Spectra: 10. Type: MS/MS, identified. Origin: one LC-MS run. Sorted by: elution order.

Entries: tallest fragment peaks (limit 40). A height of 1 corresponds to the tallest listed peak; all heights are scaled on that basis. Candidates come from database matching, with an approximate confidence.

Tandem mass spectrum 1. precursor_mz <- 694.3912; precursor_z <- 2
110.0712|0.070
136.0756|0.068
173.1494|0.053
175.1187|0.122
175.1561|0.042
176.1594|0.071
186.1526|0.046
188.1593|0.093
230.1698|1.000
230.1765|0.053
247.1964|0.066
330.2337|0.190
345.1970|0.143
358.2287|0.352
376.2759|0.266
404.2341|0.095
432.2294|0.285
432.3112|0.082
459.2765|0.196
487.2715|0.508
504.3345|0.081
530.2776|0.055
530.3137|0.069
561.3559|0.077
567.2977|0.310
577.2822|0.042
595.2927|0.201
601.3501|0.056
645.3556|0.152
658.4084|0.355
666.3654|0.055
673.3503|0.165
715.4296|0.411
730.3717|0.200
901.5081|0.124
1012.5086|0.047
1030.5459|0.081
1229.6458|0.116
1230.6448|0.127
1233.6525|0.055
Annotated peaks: 230.1698 cleaved tag, 487.2715 b2, 715.4296 y5, 658.4084 y4, 358.2287 b1, 376.2759 y1, 730.3717 b4, 459.2765 a2, 330.2337 a1, 673.3503 b3, 645.3556 a3, 901.5081 y6, 504.3345 y2, 1030.5459 y7, 561.3559 y3, 1012.5086 b7
Best match: (tmt)-QEWGPGQK(tmt)
Certainty: 99%
Intensity explained: 64%
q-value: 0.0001
Residues the ladder does not order: none

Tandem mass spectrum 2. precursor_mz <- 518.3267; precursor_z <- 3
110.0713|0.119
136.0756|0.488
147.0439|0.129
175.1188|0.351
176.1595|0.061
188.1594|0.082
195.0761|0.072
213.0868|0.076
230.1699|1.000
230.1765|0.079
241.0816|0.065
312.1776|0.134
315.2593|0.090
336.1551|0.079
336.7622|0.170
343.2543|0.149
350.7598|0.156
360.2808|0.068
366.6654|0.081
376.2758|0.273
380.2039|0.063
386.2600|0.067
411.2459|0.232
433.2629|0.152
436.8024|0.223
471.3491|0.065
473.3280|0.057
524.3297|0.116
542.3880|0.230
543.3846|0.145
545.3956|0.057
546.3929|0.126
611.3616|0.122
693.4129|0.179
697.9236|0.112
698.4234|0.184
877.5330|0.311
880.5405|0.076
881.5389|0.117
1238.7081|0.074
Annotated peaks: 230.1699 cleaved tag, 136.0756 imm Y, 376.2758 y1, 433.2629 b3^2+
Best match: (tmt)-YK(tmt)DLAQK(tmt)
Certainty: 90%
Intensity explained: 30%
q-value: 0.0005
Residues the ladder does not order: Y1-D3, L4-Q6

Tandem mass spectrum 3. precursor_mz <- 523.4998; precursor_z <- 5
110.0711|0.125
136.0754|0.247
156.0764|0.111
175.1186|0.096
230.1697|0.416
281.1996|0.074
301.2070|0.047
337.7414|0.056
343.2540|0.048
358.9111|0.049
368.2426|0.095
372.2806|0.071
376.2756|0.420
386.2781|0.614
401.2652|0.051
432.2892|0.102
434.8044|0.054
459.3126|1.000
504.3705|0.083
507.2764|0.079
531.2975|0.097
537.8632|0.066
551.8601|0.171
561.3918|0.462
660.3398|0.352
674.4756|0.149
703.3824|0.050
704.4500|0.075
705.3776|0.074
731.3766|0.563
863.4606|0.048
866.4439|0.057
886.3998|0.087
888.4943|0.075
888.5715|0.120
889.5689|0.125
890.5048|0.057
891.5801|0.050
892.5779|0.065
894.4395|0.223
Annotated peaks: 386.2781 b3^2+, 230.1697 cleaved tag, 551.8601 b6^2+, 110.0711 imm H, 175.1186 y1, 368.2426 b6^3+, 886.3998 y8-CH4SO, 434.8044 b4^2+, 401.2652 b7^3+, 301.2070 b1
Best match: (tmt)-ALK(tmt)PPHVILVHGEQNEM(ox)AR
Certainty: 90%
Intensity explained: 26%
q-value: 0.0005
Protein match: Cleavage and polyadenylation specificity factor subunit 3 (CPSF3, A0A8D1IAD9)
Location: 415-433
Residues the ladder does not order: L2-K3, P5-H6, I8-A18

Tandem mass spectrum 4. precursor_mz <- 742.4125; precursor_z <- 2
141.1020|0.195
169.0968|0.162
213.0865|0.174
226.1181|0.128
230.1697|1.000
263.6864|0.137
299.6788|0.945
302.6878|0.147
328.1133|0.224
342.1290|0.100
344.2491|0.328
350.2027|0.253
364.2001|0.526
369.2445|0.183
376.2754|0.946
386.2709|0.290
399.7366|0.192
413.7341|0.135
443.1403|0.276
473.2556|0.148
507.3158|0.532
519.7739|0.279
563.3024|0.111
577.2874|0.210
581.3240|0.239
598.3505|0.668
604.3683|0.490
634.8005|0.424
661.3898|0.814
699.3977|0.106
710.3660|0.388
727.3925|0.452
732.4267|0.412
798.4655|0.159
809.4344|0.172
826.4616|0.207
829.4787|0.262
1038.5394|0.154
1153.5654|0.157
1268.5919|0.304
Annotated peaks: 230.1697 cleaved tag, 376.2754 y1, 473.2556 b2
Best match: (tmt)-QDSVTNFSK(tmt)
Certainty: 90%
Intensity explained: 16%
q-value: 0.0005
Residues the ladder does not order: Q1-D2, S3-S8
Another precursor seems to contribute: (tmt)-RPDEVPDDDEPAGPMK(tmt) [z=3] - 507.3158 y2, 598.3505 b3, 604.3683 y3, 661.3898 y4, 727.3925 b4, 732.4267 y5, 826.4616 b5, 829.4787 y6, 1038.5394 b7, 1153.5654 b8, 1268.5919 b9

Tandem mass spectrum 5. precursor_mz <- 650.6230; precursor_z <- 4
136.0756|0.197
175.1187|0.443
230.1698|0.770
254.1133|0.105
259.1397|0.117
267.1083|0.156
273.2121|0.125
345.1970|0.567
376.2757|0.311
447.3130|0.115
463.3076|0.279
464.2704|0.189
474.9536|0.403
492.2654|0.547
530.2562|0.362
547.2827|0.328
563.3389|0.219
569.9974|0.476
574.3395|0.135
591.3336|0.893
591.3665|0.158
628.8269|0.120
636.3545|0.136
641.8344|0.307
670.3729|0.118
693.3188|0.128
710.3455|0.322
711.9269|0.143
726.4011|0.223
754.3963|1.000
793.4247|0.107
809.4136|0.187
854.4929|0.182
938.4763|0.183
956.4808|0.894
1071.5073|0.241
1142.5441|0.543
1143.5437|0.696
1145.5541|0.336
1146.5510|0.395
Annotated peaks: 230.1698 cleaved tag, 569.9974 b11^3+, 474.9536 b8^3+, 376.2757 y1, 463.3076 y2, 854.4929 b11^2+, 591.3665 y3, 711.9269 b8^2+, 574.3395 y3-NH3, 670.3729 b14^3+, 793.4247 y5
Best match: (tmt)-QRPLEK(tmt)PDGLDVSDQSK(tmt)
Certainty: 90%
Intensity explained: 23%
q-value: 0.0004
Protein match: CCHC-type domain-containing protein (A0A8D0PWP0)
Location: 196-212
Residues the ladder does not order: Q1-D8, G9-D11, S13-D14
Another precursor seems to contribute: (tmt)-DFVYPSSTR [z=2] - 175.1187 y1, 492.2654 b2, 547.2827 y5, 591.3336 b3, 710.3455 y6, 754.3963 b4, 809.4136 y7, 938.4763 b6, 956.4808 y8

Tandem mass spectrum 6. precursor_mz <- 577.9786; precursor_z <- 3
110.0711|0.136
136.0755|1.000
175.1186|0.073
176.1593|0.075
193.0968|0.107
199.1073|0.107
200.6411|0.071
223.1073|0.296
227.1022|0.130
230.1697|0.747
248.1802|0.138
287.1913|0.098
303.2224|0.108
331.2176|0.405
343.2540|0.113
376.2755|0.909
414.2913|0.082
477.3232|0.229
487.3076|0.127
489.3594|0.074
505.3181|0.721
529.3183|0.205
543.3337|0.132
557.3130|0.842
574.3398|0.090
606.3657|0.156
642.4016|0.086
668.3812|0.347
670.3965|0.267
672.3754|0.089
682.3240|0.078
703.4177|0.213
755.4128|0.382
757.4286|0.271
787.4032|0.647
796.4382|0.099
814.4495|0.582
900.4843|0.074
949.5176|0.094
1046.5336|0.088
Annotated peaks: 136.0755 imm Y, 376.2755 y1, 557.3130 b3, 230.1697 cleaved tag, 505.3181 y2, 814.4495 b6, 331.2176 b1, 755.4128 y4, 668.3812 y3, 757.4286 b5, 670.3965 b4, 529.3183 a3, 227.1022 int(PE), 487.3076 y2-H2O, 303.2224 a1, 199.1073 int(PE-CO), 796.4382 b6-H2O, 1046.5336 b8-H2O, 642.4016 a4
Best match: (tmt)-TPELSGYSYEK(tmt)
Certainty: 99%
Intensity explained: 71%
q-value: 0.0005
Residues the ladder does not order: P2-E3

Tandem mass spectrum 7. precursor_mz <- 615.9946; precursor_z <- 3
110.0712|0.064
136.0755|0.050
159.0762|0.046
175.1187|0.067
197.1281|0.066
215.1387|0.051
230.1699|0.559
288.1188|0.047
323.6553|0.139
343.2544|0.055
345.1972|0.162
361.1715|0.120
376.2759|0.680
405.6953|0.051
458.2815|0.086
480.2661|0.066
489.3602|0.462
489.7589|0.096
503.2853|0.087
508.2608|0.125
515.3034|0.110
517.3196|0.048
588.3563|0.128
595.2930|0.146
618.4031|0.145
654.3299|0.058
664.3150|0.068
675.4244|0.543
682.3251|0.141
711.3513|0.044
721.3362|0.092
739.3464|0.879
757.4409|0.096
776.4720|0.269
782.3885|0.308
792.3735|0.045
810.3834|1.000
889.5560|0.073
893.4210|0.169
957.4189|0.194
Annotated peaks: 810.3834 b6, 739.3464 b5, 376.2759 y1, 230.1699 cleaved tag, 675.4244 y4, 489.3602 y2, 782.3885 a6, 776.4720 y5, 957.4189 b7, 893.4210 b7-CH4SO, 345.1972 b1, 595.2930 b3, 618.4031 y3, 682.3251 b4, 508.2608 b2, 721.3362 b5-H2O, 889.5560 y6, 664.3150 b4-H2O, 480.2661 a2, 197.1281 int(LT-H2O), 654.3299 a4, 215.1387 int(LT), 136.0755 imm Y, 288.1188 int(TGE), 159.0762 int(TG), 792.3735 b6-H2O, 711.3513 a5
Best match: (tmt)-DYSSGAM(ox)LTGELK(tmt)
Certainty: 99%
Intensity explained: 85%
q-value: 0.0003
Residues the ladder does not order: none

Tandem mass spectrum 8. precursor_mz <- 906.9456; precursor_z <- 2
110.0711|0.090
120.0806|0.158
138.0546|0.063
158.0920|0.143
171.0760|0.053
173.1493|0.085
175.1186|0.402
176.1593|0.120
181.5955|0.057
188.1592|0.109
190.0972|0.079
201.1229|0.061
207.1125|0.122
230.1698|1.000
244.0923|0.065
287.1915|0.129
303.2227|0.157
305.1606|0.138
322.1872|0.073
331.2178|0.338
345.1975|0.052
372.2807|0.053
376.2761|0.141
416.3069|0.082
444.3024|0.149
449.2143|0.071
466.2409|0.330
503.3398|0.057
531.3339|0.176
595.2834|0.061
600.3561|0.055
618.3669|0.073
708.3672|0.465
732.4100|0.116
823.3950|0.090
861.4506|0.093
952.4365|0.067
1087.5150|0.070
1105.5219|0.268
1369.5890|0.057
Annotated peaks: 230.1698 cleaved tag, 708.3672 y6, 175.1186 y1, 331.2178 b1, 466.2409 y4, 1105.5219 b8, 531.3339 b3, 120.0806 imm F, 303.2227 a1, 444.3024 b2, 158.0920 y1-NH3, 305.1606 y2-NH3, 732.4100 b5, 861.4506 b6, 823.3950 y7, 416.3069 a2, 322.1872 y2, 618.3669 b4, 449.2143 y4-NH3, 1087.5150 b8-H2O, 952.4365 y8, 244.0923 int(NE), 595.2834 y5, 201.1229 int(LS), 1369.5890 y12, 503.3398 a3, 600.3561 b4-H2O
Best match: (tmt)-TLSSNEEDLEGSFR
Certainty: 99%
Intensity explained: 81%
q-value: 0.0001
Residues the ladder does not order: G11-S12

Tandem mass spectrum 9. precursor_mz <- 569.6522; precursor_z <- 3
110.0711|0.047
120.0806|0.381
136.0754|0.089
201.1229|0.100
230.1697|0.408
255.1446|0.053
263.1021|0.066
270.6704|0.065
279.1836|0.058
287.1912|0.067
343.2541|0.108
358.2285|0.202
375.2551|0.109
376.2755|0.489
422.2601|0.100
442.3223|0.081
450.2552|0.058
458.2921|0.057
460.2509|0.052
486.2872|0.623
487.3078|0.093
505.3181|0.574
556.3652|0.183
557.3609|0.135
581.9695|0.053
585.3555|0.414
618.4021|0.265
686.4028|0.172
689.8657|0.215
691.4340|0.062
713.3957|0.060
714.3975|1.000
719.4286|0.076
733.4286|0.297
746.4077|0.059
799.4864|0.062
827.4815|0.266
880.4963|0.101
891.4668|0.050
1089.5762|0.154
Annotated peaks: 230.1697 cleaved tag, 120.0806 imm F, 556.3652 b3, 343.2541 b1, 136.0754 imm Y, 442.3223 b2, 719.4286 b4, 691.4340 a4, 255.1446 y2-NH3, 460.2509 y4, 891.4668 y8
Best match: (tmt)-LVNYPGFNISTPR
Certainty: 90%
Intensity explained: 21%
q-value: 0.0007
Residues the ladder does not order: G6-I9, S10-R13
Another precursor seems to contribute: (tmt)-QQVELFDLEK(tmt) [z=3] - 376.2755 y1, 486.2872 b2, 505.3181 y2, 585.3555 b3, 618.4021 y3, 714.3975 b4, 733.4286 y4, 827.4815 b5, 880.4963 y5, 1089.5762 b7

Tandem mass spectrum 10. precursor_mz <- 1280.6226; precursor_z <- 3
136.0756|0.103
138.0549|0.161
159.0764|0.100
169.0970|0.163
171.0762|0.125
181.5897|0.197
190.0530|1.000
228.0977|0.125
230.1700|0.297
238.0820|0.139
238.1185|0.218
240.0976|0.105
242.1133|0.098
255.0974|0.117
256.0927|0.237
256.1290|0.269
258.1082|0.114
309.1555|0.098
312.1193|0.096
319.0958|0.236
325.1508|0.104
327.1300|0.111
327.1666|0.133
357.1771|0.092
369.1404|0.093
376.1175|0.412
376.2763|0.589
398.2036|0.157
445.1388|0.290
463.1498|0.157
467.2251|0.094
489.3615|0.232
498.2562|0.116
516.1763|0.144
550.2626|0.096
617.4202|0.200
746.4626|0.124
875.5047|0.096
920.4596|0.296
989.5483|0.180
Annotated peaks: 190.0530 b1, 376.2763 y1, 376.1175 b3, 230.1700 cleaved tag, 445.1388 b4-H2O, 256.1290 int(PAS), 319.0958 b2, 489.3615 y2, 238.1185 int(PAS-H2O), 617.4202 y3, 989.5483 y6, 169.0970 int(PA), 398.2036 int(PASAA), 463.1498 b4, 516.1763 b5-H2O, 327.1666 int(PASA), 746.4626 y4, 255.0974 b2-CH4SO, 498.2562 int(PASLE), 258.1082 int(EQ), 240.0976 int(EQ-H2O), 159.0764 int(SA), 312.1193 b3-CH4SO, 875.5047 y5, 357.1771 int(LNE)
Best match: (ac)-M(ox)EGSASTPASAASTATSSSTVATPASLEQLNEEQIK(tmt)
Certainty: 90%
Intensity explained: 73%
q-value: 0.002
Protein match: Ribosomal L1 domain-containing protein 1 (RSL1D1, A0A0B8RSA8)
Location: 1-36
Residues the ladder does not order: A5-L30

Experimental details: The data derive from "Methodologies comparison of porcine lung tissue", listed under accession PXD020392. The biological source of the sample is Sus scrofa domesticus. Sample details: material: lung tissue; tmt mix: control and hydrogen sulfide inhalation lung samples; fraction: fraction 4. Enzyme used for proteolysis: trypsin. Recorded with HCD fragmentation (instrument: Orbitrap Fusion Lumos).